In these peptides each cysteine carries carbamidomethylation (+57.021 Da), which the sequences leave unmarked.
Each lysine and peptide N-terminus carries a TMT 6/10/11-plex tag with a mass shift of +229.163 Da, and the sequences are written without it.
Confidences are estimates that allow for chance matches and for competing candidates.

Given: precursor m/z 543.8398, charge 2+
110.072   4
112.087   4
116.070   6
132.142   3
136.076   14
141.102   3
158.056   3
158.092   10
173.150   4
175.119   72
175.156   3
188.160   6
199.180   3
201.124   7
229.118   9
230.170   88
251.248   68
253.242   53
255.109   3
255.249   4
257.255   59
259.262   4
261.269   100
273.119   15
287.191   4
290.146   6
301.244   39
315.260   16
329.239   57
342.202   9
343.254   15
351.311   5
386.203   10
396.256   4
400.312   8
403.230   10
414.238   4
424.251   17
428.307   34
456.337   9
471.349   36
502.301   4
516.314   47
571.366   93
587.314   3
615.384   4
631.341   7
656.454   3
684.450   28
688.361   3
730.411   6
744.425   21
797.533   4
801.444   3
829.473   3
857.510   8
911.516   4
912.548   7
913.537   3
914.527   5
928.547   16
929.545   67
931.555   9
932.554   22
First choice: ILDILDR, probable, 95%
Formula: C46[13C]4H88N11[15N]O14
Calculated monoisotopic mass: 1085.6647 Da
Error: +0.3 ppm
Backbone bonds with an ion: 6 of 6
Order not fixed by the main ion series: none
Fragment matches: b3 = 571.366; tag ion = 230.170; y1 = 175.119; y4 = 516.314; b4 = 684.450; y6 = 744.425; a1 = 315.260; y2-NH3 = 273.119; b1 = 343.254; y3 = 403.230; y1-NH3 = 158.092; y3-NH3 = 386.203; int. LDI = 342.202; b2 = 456.337; y5 = 631.341; y2 = 290.146; b5 = 797.533; immonium R-NH3 = 112.087; a4 = 656.454

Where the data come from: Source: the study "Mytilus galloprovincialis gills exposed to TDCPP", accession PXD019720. The sample material stems from Mytilus galloprovincialis. Conditions of this sample: run type: fraction series; material: gills; mixed conditions: control, solvent control (acetone) and TDCPP 10 µg/L at 7 and 28 days; extract: high pH reversed-phase peptide fraction; fraction: fraction 5. For digestion, trypsin was used. Measured on LTQ Orbitrap Elite.